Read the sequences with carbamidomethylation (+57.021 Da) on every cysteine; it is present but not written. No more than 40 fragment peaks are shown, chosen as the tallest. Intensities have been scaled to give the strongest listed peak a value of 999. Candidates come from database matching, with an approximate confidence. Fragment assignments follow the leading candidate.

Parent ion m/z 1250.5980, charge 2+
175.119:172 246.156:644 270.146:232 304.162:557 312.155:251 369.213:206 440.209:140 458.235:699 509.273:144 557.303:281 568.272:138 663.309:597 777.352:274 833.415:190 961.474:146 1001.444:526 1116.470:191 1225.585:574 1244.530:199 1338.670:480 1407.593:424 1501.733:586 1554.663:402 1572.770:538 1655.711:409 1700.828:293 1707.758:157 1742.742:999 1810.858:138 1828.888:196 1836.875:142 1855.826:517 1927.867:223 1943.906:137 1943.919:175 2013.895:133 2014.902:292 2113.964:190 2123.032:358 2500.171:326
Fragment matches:
mz,ion
175.119,y1 +R
304.162,y2 +E
1707.758,y15
2500.171,prec
ID: YTITGGTVTLDGEDVLEMSVDER
Probability: 0.60
Other possibilities: WVPGTYQSLGADGFGFADTRGAAR, probability 0.05
Precursor neutral mass: 2499.181 Da

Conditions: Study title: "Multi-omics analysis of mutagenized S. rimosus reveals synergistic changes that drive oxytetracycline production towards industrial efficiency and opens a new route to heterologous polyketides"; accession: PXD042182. Biological source: Streptomyces rimosus subsp. rimosus. Experimental condition: material: cells. Protease: trypsin. The peptides were measured on Q Exactive HF. The peak lists were processed by MaxQuant, which moves fragments of known charge to their 1+ m/z.